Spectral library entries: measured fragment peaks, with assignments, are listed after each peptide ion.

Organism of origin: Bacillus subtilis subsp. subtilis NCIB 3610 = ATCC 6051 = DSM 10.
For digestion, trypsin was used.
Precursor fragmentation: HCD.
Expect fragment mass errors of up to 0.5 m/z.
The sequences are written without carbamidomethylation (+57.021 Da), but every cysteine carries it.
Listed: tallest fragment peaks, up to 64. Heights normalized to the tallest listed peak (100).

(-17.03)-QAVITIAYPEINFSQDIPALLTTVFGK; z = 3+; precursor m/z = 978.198
> mz 227.3 abund 20
> mz 228.2 abund 13
> mz 244.1 abund 19
> mz 254.1 abund 17 [a3]
> mz 261.1 abund 14
> mz 268.2 abund 13
> mz 282.1 abund 17 [b3]
> mz 285.9 abund 20
> mz 313.9 abund 15
> mz 340.1 abund 23
> mz 341.3 abund 12
> mz 351.2 abund 16 [y3]
> mz 367.2 abund 20 [a4]
> mz 374.0 abund 12
> mz 390.2 abund 13
> mz 395.2 abund 28 [b4]
> mz 399.1 abund 12
> mz 450.2 abund 18 [y4]
> mz 454.2 abund 22
> mz 478.2 abund 95 [b5-H2O]
> mz 479.3 abund 19
> mz 496.3 abund 57 [b5]
> mz 497.2 abund 16 [b5 13C]
> mz 524.0 abund 18 [y10(2+)]
> mz 528.0 abund 12
> mz 545.3 abund 15
> mz 551.3 abund 15 [y5]
> mz 555.2 abund 15
> mz 580.5 abund 14 [y11(2+)]
> mz 581.3 abund 14
> mz 591.2 abund 80
> mz 592.3 abund 34
> mz 597.0 abund 13
> mz 601.1 abund 15
> mz 609.1 abund 26
> mz 610.2 abund 16
> mz 625.9 abund 15
> mz 652.3 abund 19 [y6]
> mz 655.1 abund 16
> mz 661.1 abund 15
> mz 674.3 abund 13
> mz 679.4 abund 20
> mz 680.3 abund 49 [b7]
> mz 681.2 abund 27 [b7 13C]
> mz 705.3 abund 20
> mz 712.0 abund 15
> mz 718.3 abund 16
> mz 721.0 abund 12
> mz 765.5 abund 27 [y7]
> mz 770.4 abund 12
> mz 787.6 abund 16
> mz 843.4 abund 20 [b8]
> mz 931.3 abund 20
> mz 932.5 abund 18
> mz 1037.0 abund 20
> mz 1044.4 abund 12
> mz 1045.8 abund 31 [y19(2+)]
> mz 1046.6 abund 100 [y10]
> mz 1047.5 abund 54 [y10 13C]
> mz 1048.5 abund 16
> mz 1127.6 abund 13
> mz 1128.7 abund 13
> mz 1135.5 abund 18
> mz 1154.5 abund 13
Reliability: confident, 99%

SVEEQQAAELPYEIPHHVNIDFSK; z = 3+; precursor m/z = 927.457
> mz 201.2 abund 21
> mz 213.1 abund 14
> mz 215.3 abund 16
> mz 216.1 abund 14
> mz 233.2 abund 29
> mz 234.2 abund 36 [y2]
> mz 235.2 abund 21
> mz 240.1 abund 43
> mz 241.1 abund 45
> mz 243.2 abund 19
> mz 257.2 abund 21
> mz 258.2 abund 25
> mz 259.2 abund 37
> mz 261.1 abund 42
> mz 272.1 abund 36
> mz 311.1 abund 18
> mz 316.1 abund 26 [b3]
> mz 328.0 abund 17
> mz 351.1 abund 22
> mz 368.1 abund 22
> mz 369.1 abund 42
> mz 372.2 abund 19
> mz 381.1 abund 54 [y3]
> mz 382.1 abund 37
> mz 387.1 abund 14
> mz 390.2 abund 100
> mz 391.2 abund 22
> mz 400.2 abund 15
> mz 402.2 abund 14
> mz 423.3 abund 18
> mz 445.2 abund 22 [b4]
> mz 462.3 abund 16
> mz 487.2 abund 14
> mz 496.2 abund 28 [y4]
> mz 497.2 abund 22
> mz 498.2 abund 16
> mz 503.2 abund 56
> mz 510.2 abund 13
> mz 511.2 abund 15
> mz 553.8 abund 15
> mz 567.9 abund 14
> mz 597.5 abund 22 [y10(2+)]
> mz 638.2 abund 16
> mz 654.0 abund 13 [y11(2+) or b17(3+)]
> mz 701.0 abund 15
> mz 713.3 abund 24
> mz 723.2 abund 30 [y6]
> mz 813.2 abund 19
> mz 814.2 abund 18
> mz 822.2 abund 19 [y7]
> mz 823.4 abund 18
> mz 848.2 abund 23
> mz 849.1 abund 70
> mz 905.5 abund 30
> mz 909.4 abund 16
> mz 959.3 abund 26 [y8]
> mz 960.3 abund 20
> mz 973.5 abund 13
> mz 1005.1 abund 15 [y17(2+)]
> mz 1040.7 abund 15 [y18(2+)]
> mz 1096.5 abund 31 [y9]
> mz 1193.6 abund 77 [y10]
> mz 1194.6 abund 81
> mz 1195.7 abund 29
Reliability: confident, 99%